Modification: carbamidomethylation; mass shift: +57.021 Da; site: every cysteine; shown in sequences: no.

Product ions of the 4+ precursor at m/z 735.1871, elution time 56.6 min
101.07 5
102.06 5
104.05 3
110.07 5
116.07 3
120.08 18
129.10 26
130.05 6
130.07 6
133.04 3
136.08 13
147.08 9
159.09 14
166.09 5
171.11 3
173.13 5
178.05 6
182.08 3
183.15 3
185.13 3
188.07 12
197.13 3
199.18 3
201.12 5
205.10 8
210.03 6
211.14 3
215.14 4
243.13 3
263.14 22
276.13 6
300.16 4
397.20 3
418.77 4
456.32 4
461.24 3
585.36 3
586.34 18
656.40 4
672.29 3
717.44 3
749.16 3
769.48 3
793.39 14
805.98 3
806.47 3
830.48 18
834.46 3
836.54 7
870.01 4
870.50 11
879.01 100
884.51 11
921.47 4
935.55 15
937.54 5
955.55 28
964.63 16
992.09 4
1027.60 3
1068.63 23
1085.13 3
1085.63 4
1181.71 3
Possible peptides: {"KTLIEALDAIIPPERPTDKPLRLPLQ": "99%"}
Chemical formula: C134H229N35O38
Precursor mass error: +4.4 ppm
Matched intensity: 60%
Cleavages seen: 13 of 25
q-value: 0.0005
Neutral mass: 2936.719 Da
Stretches of unproven order: K1-I4, P13-E14, R15-D18, P20-L25
Fragment matches: 101.07: imm(Q) | 102.06: imm(E) | 130.05: y1-17 | 147.08: y1 | 183.15: int(IP-28) | 185.13: int(AL) | 197.13: int(TL-18) | 211.14: int(IP) | 215.14: int(TL) | 243.13: y2-17 | 300.16: int(ALD) | 418.77: y7^2 | 456.32: b4 | 585.36: b5 | 586.34: y15^3 | 656.40: b6 | 717.44: y12^2 | 769.48: b7 | 830.48: y14^2 | 836.54: y7 | 870.01: y15-18^2 | 879.01: y15^2 | 884.51: b8 | 935.55: y16^2 | 937.54: b9-18 | 955.55: b9 | 964.63: y8 | 992.09: y17^2 | 1027.60: y18^2 | 1068.63: b10 | 1085.13: y19^2 | 1085.63: y19^2 iso1 | 1181.71: b11

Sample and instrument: Species sampled: Macrostomum lignano. Conditions of this sample: strain: DV1; material: tail tissue; extract: deglycosylated. Proteins were cut into peptides with Lys-N. Note that the data were acquired on Q Exactive with HCD fragmentation.